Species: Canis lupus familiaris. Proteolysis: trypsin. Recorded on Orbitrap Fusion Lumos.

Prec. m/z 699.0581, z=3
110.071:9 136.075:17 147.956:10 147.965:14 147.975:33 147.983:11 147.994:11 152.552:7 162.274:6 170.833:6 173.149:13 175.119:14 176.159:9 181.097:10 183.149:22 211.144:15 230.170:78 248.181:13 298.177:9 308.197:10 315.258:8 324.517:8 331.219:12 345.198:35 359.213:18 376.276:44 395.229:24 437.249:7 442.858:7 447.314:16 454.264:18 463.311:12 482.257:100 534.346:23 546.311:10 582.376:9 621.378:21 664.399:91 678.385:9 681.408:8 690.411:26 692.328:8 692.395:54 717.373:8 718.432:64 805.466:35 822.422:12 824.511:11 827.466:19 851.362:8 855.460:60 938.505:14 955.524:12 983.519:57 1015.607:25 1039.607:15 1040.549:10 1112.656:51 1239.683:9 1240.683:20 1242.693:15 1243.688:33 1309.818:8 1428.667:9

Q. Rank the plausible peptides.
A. [TMT6plex]-DHPLYQPPLSPSSAK[TMT6plex] [99%]

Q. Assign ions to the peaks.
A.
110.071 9 H immonium
136.075 17 Y immonium
147.956 10 ?
147.965 14 ?
147.975 33 ?
147.983 11 ?
147.994 11 ?
152.552 7 ?
162.274 6 ?
170.833 6 ?
173.149 13 ?
175.119 14 ?
176.159 9 ?
181.097 10 ?
183.149 22 int. PL-CO
211.144 15 int. PL
230.170 78 cleaved tag
248.181 13 ?
298.177 9 int. PLS
308.197 10 int. PPL
315.258 8 ?
324.517 8 ?
331.219 12 ?
345.198 35 b1
359.213 18 ?
376.276 44 y1
395.229 24 int. PPLS
437.249 7 ?
442.858 7 ?
447.314 16 y2
454.264 18 a2
463.311 12 ?
482.257 100 b2
534.346 23 y3
546.311 10 ?
582.376 9 ?
621.378 21 y4
664.399 91 a4
678.385 9 ?
681.408 8 ?
690.411 26 ?
692.328 8 ?
692.395 54 b4
717.373 8 ?
718.432 64 y5
805.466 35 y6
822.422 12 ?
824.511 11 ?
827.466 19 a5
851.362 8 ?
855.460 60 b5
938.505 14 ?
955.524 12 a6
983.519 57 b6
1015.607 25 y8
1039.607 15 ?
1040.549 10 ?
1112.656 51 y9
1239.683 9 ?
1240.683 20 ?
1242.693 15 ?
1243.688 33 ?
1309.818 8 ?
1428.667 9 ?